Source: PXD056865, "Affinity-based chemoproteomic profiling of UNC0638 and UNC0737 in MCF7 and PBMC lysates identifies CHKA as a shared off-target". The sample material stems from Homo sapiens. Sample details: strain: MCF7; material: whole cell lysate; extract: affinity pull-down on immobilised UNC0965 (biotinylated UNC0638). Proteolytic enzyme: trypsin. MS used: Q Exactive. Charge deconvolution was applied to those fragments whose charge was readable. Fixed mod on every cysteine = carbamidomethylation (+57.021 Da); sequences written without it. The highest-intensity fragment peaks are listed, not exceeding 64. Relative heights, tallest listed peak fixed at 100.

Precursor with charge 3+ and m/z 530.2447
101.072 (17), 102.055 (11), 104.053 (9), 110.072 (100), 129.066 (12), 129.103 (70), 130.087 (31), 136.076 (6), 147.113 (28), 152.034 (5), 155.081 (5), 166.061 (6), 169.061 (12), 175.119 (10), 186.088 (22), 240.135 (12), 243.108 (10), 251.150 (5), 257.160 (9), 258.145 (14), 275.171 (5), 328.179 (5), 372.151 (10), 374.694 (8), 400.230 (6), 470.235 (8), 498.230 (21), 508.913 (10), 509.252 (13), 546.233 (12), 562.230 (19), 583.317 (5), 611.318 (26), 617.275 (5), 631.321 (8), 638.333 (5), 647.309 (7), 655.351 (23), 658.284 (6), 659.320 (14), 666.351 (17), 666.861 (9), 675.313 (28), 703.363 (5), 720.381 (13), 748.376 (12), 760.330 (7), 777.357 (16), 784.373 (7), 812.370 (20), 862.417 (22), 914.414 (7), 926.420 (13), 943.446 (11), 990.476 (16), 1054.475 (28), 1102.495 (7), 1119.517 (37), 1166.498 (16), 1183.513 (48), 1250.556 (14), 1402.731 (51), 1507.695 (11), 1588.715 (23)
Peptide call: RM[+15.9949]EELHNQEMQK (prob. 99%)
Mods: oxidation on M2
Calculated monoisotopic mass: 1587.7134 Da
Matched intensity: 68%
Backbone bonds with an ion: 8 of 11
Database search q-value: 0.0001
Organism: Homo sapiens
Measured neutral mass: 1587.712 Da
Residues the ladder does not order: R1-E4
Fragment ions: 101.072 = Q immonium | 102.055 = E immonium | 104.053 = M immonium | 110.072 = H immonium | 129.103 = y1-H2O+ | 130.087 = y1-NH3+ | 147.113 = y1+ | 257.160 = y2-H2O+ | 258.145 = y2-NH3+ | 275.171 = y2+ | 372.151 = int(NQE) | 498.230 = b4-CH4SO+ | 508.913 = precursor-CH4SO+++ | 509.252 = precursor-CH4SO+++ isotope | 562.230 = b4+ | 611.318 = b5-CH4SO+ | 658.284 = b5-NH3+ | 675.313 = b5+ | 748.376 = b6-CH4SO+ | 760.330 = y6-NH3+ | 777.357 = y6+ | 784.373 = a6+ | 812.370 = b6+ | 862.417 = b7-CH4SO+ | 914.414 = y7+ | 926.420 = b7+ | 990.476 = b8-CH4SO+ | 1054.475 = b8+ | 1119.517 = b9-CH4SO+ | 1166.498 = b9-NH3+ | 1183.513 = b9+ | 1250.556 = b10-CH4SO+ | 1588.715 = precursor+